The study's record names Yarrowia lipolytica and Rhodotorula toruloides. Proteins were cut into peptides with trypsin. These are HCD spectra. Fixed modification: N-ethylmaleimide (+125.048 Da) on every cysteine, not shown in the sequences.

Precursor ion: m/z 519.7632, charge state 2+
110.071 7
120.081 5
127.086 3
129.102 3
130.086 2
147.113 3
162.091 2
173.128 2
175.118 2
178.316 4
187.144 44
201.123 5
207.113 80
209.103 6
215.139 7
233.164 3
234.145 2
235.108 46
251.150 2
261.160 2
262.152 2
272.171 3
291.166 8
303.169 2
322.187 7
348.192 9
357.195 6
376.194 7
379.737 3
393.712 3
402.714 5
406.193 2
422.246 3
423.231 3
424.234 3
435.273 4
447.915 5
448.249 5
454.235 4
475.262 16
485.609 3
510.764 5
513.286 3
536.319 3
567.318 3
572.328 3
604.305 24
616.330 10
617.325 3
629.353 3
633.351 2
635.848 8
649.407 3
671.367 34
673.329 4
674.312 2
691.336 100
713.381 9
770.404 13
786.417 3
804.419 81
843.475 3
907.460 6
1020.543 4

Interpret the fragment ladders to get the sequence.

Precursor neutral mass is 1037.512 Da (m/z 519.7632, charge state 2+).

For the y series, read from the C-terminus and start from water plus a proton (19.018):
y1 175.118: +156.100 = R
y2 262.152: +87.034 = S
y3 376.194: +114.042 = N
y4 475.262: +99.068 = V
y5 604.305: +129.043 = E
y6 691.336: +87.031 = S
y7 804.419: +113.083 = L/I
Delta (MH+ - last y): 234.10 = a gap that fits A + Y, or F + S, or H + P (order open)

b series | from N-terminus | start H+ (1.007):
b2 235.108: +234.101 = a gap that fits A + Y, or F + S, or H + P (order open)
b3 348.192: +113.084 = L/I

Result: [gap 234.101]LSEVNSR, incomplete where a mass is shown. L = Leu or Ile.

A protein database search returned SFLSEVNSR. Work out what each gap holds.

The gap of 234.101 is SF, calculated 234.100.
Total: 1037.514 Da calculated, 1037.512 Da from the precursor.

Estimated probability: 99%
Peak assignments: 691.34 [y6], 804.42 [y7], 207.11 [a2], 235.11 [b2], 604.31 [y5], 475.26 [y4], 348.19 [b3], 376.19 [y3], 120.08 [immonium F], 201.12 [int LS], 402.71 [y7 2+], 510.76 [prec-H2O 2+], 673.33 [y6-H2O], 786.42 [y7-H2O], 233.16 [int FL-CO], 393.71 [y7-H2O 2+], 173.13 [int LS-CO], 175.12 [y1], 261.16 [int FL], 674.31 [y6-NH3], 262.15 [y2]